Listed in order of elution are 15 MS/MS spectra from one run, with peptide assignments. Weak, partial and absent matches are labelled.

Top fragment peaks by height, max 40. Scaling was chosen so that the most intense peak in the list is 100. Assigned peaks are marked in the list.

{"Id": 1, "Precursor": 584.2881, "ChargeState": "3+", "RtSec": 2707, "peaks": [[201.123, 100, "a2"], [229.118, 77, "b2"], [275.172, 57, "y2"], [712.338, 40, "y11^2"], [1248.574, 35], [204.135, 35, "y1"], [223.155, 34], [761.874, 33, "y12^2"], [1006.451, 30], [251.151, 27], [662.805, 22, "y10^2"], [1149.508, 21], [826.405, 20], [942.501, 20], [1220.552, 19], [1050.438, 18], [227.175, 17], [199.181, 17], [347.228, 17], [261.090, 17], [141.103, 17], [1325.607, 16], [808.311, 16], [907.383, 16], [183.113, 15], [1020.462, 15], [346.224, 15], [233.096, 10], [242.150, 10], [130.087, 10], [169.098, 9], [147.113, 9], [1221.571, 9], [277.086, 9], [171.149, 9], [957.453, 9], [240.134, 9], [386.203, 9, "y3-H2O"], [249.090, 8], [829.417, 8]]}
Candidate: VEVVDEERYDIEAK[Carbamidomethyl]
Certainty: very low, 15%
Alternative assignments: VEVVDEERYDIE[Carbamidomethyl]AK, very low, 10%
Positional isomers that this scan does not fully resolve.

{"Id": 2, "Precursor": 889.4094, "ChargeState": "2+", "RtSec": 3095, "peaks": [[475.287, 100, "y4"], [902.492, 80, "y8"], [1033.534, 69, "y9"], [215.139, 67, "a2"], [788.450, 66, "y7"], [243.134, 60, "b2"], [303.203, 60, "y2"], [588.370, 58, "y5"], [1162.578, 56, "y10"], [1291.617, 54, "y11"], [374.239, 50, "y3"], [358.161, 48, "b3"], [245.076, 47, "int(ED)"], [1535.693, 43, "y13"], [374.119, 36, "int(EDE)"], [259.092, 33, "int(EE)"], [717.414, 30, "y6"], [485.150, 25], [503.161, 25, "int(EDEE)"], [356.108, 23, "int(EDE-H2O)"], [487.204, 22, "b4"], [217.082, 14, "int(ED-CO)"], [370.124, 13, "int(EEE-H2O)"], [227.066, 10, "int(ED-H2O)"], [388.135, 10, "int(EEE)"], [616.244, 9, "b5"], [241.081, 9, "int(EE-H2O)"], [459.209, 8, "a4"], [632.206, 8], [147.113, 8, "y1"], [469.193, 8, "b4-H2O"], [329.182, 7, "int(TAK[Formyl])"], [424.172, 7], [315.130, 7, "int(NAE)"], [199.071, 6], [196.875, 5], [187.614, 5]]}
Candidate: LEDEEEMNAELTAK[Formyl]K
Certainty: high, 90%

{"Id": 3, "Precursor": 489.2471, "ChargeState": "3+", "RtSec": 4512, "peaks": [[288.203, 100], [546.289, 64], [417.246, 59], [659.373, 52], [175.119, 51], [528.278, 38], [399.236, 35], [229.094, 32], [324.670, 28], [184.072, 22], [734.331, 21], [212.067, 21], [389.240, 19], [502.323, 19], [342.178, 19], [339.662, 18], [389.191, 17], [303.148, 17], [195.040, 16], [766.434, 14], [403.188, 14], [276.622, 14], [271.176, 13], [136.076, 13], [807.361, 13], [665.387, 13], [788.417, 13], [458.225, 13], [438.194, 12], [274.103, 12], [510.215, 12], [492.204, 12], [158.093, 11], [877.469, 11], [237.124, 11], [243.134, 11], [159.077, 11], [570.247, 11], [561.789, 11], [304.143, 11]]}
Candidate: not identified

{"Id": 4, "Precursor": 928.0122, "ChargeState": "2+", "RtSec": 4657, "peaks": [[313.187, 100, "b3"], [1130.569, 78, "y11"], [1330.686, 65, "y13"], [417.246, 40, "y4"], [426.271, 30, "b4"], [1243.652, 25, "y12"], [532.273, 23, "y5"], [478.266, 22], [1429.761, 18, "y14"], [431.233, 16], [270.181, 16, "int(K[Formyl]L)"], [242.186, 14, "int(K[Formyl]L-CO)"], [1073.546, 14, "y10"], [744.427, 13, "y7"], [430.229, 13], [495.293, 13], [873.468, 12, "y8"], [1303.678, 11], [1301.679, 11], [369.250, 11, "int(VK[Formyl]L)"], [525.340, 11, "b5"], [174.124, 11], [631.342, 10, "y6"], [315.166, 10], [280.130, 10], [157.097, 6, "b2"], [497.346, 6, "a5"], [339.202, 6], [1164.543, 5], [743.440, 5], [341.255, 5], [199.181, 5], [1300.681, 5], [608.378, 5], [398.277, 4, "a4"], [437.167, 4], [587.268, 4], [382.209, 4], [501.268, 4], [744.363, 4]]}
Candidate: GVK[Formyl]LVSIGAEEIVDGNVK
Certainty: high, 90%

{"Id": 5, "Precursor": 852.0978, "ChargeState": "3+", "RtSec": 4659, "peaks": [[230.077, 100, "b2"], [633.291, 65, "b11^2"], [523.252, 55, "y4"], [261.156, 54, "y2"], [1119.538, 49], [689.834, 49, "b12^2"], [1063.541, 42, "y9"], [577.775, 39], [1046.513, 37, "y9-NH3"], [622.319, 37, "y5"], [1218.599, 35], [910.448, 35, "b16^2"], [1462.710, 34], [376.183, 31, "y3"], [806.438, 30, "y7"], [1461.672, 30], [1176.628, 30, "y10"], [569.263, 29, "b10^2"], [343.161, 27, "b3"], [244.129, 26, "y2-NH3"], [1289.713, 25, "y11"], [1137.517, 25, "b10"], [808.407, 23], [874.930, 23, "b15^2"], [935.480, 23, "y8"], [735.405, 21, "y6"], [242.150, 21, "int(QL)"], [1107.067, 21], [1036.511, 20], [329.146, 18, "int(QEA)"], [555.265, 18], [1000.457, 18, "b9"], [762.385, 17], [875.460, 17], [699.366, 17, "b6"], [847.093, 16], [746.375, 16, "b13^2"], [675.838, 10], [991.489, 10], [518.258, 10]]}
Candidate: NN[Deamidated]IDKLEGDHQLIQEALVFDNK
Certainty: low, 60%
Alternative assignments: N[Deamidated]NIDKLEGDHQLIQEALVFDNK, low, 40%
Positional isomers that this scan does not fully resolve.

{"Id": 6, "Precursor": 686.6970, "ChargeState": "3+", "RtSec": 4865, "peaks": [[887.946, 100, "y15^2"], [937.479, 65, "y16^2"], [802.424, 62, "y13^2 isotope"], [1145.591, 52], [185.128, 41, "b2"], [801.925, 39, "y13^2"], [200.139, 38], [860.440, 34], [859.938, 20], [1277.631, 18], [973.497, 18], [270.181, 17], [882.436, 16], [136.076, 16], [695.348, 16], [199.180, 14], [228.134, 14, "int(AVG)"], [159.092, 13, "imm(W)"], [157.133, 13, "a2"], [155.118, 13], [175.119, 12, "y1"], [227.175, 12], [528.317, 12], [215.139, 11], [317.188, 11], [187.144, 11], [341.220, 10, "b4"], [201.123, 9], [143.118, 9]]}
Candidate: LAVGN[Deamidated]GLRPAIWEEFTQR
Certainty: high, 85%

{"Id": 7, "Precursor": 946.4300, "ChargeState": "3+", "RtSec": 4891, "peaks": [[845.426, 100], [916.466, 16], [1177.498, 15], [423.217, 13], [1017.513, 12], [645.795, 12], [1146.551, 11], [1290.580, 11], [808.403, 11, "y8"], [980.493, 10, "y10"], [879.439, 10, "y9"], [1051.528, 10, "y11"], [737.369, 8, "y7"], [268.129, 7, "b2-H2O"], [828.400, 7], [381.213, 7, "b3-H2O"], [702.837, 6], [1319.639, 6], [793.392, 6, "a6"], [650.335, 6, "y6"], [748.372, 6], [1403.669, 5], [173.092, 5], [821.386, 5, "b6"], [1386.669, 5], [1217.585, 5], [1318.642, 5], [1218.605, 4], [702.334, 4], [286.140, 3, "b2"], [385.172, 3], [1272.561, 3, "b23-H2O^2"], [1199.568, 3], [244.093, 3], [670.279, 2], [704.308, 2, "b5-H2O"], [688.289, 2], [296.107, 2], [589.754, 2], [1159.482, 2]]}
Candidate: EK[Formyl]LC[Carbamidomethyl]YVALDFENEM[Oxidation]ATAASSSSLEK
Certainty: very low, 20%
Alternative assignments: [Formyl]-EKLC[Carbamidomethyl]YVALDFENEM[Oxidation]ATAASSSSLEK, very low, 15%
Positional isomers that this scan does not fully resolve.

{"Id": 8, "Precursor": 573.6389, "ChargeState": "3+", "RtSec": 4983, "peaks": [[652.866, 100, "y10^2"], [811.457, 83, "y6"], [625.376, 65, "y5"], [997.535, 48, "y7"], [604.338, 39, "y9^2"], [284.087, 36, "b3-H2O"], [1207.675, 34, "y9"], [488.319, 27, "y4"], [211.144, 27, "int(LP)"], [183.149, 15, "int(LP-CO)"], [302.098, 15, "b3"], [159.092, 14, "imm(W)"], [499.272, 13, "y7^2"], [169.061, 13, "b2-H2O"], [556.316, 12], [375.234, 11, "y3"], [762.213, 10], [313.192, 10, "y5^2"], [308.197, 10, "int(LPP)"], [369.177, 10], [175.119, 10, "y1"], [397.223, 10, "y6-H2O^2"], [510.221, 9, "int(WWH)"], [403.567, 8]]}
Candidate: EGDLPPLWWHIVTR
Certainty: very high, 99%

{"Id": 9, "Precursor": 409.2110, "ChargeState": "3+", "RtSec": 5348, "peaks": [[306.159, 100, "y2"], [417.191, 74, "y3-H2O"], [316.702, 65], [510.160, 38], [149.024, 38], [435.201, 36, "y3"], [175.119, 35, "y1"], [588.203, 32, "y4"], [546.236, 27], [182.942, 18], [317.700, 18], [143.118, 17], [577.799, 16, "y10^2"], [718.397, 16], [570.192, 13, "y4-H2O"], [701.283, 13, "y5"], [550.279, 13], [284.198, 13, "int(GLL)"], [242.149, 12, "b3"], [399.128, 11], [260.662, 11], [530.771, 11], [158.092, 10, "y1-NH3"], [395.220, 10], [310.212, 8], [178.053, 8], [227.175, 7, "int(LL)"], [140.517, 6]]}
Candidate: AGLLGLLEEMR with an aluminium ion in place of three protons (+23.958 Da); the site is not settled
Certainty: high, 90%

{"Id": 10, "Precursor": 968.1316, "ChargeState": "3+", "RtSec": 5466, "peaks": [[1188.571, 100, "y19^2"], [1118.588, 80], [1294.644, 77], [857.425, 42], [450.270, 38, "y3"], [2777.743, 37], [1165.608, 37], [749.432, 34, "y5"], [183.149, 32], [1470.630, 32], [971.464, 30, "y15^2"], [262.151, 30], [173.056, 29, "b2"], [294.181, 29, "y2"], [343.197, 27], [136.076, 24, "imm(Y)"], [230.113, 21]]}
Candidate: DGGSPITGYLVEYQEEGDKDWIK[Formyl]FK
Certainty: low, 40%

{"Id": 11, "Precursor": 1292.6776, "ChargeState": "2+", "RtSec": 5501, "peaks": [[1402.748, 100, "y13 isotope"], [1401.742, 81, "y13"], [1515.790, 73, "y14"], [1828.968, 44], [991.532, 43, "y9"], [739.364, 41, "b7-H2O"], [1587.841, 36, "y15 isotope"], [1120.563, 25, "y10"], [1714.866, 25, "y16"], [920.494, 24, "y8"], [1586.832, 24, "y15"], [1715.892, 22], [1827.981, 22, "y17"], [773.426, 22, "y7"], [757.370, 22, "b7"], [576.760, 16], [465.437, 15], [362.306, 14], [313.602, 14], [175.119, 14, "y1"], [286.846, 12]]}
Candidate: GTLEDQIIQANPALEAFGNAK[Formyl]TVR
Certainty: very low, 35%

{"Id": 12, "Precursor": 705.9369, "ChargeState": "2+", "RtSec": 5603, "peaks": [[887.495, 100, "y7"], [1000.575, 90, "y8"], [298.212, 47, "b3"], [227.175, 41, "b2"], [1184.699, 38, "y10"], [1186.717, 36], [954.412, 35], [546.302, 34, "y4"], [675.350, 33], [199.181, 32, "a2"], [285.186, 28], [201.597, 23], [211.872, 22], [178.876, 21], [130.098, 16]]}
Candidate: LIALLEVLSQK[Formyl]R
Certainty: low, 40%

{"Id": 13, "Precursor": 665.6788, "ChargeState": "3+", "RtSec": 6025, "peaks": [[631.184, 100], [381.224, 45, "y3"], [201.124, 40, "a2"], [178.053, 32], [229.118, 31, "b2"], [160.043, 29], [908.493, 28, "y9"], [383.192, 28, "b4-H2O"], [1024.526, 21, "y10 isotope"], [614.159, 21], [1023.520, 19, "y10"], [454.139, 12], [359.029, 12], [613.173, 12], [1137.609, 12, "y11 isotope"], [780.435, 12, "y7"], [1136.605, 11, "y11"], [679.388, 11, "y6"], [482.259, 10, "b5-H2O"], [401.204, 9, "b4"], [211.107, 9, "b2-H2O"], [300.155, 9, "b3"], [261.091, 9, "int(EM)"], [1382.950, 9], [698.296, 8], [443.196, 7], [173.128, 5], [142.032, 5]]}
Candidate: [Formyl]-SIATVEMVIDGATGQLPHK
Certainty: high, 85%

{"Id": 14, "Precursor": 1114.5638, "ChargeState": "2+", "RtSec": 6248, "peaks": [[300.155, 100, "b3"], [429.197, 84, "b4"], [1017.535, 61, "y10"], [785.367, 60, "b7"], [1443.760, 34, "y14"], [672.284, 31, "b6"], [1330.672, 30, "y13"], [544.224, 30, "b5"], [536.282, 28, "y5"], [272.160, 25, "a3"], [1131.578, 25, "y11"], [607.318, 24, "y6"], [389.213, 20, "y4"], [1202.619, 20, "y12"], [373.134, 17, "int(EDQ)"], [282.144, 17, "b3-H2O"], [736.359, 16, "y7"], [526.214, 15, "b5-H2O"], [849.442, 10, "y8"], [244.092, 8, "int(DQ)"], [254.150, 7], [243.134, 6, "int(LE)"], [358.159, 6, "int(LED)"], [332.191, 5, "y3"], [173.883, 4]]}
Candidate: [Formyl]-GTLEDQIIQANPALEAFGNAK
Certainty: high, 90%

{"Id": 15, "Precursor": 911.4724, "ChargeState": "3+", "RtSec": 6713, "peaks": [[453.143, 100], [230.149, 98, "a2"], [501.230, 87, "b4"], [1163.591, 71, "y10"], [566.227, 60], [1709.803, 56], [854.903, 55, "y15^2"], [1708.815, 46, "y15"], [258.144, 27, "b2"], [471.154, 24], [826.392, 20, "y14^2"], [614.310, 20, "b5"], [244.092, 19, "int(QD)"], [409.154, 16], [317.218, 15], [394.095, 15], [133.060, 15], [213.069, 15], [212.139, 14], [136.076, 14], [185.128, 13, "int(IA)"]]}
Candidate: [Carbamidomethyl]-SLQDIIAILGMDELSEEDKLTVSR
Certainty: very low, 35%

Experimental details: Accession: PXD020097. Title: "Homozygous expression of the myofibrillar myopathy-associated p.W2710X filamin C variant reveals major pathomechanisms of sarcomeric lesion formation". Species sampled: Mus musculus. The study examines homozygous knock-in mice carrying the myofibrillar myopathy-associated filamin C p.W2711X truncation to uncover mechanisms of sarcomeric lesion formation. Type I and type II fibers were laser-microdissected from soleus muscle of homozygous and wild-type mice and compared by label-free spectral-counting proteomics. Laser microdissection of type I and II soleus fiber sarcoplasm; formic acid lysis, reduction/alkylation, tryptic digestion; ~200 ng peptides on UltiMate 3000 nano LC coupled to Q Exactive, label-free DDA; Mascot search, spectral counting. Recorded for this sample: material: soleus muscle fiber sarcoplasm, laser-microdissected; extract: tryptic digest. Proteolysis: trypsin. The instrument was Q Exactive.